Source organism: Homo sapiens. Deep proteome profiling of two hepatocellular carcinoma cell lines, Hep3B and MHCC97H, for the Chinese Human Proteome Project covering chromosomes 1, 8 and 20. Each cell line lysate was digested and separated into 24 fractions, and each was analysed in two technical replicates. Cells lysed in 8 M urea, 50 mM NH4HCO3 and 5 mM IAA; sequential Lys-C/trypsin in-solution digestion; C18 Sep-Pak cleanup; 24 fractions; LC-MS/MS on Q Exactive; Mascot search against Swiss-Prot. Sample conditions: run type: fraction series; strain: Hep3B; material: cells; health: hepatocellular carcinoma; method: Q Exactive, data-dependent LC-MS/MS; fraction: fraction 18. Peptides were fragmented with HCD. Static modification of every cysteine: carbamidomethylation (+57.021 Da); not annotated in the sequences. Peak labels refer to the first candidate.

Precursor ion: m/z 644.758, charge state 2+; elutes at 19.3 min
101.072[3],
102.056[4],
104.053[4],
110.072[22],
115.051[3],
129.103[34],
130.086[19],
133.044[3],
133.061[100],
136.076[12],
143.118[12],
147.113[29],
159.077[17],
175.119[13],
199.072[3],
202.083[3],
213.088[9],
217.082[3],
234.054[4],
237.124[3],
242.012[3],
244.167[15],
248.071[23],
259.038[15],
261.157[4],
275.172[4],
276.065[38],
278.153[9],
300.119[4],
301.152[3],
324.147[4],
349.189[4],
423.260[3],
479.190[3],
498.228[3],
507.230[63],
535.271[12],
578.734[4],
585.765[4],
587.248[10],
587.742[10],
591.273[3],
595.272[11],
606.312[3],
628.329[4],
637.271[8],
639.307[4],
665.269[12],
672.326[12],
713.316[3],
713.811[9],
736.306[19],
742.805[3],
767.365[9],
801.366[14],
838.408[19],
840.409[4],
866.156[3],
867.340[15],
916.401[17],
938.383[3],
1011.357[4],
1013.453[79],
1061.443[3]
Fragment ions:
147.113 y(1)
278.153 y(2)
349.189 y(3)
535.271 y(4)
672.326 y(5)
801.366 y(6)
916.401 y(7)
1013.453 y(8)
507.230 y(8)++
587.248 y(9)++
276.065 b(2)
1011.357 b(8)
129.103 y(1)-H2O
130.086 y(1)-NH3
498.228 y(8)-H2O++
578.734 y(9)-NH3++
248.071 a(2)
213.088 internal-PD
324.147 internal-HW
479.190 internal-PDEH
665.269 internal-PDEHW
736.306 internal-PDEHWA
102.056 imm E
104.053 imm M
110.072 imm H
133.044 imm C(cam)
Suggested sequence: DCPDEHWAMK, 0.99
Modified residues: only the fixed ones | Formula: C54H77N15O18S2 | Bond coverage: 9 of 9 | Protein match: Insulin-like growth factor 2 mRNA-binding protein 1 (IGF2BP1, Q9NZI8) | Organism: Homo sapiens | Order taken from the database: none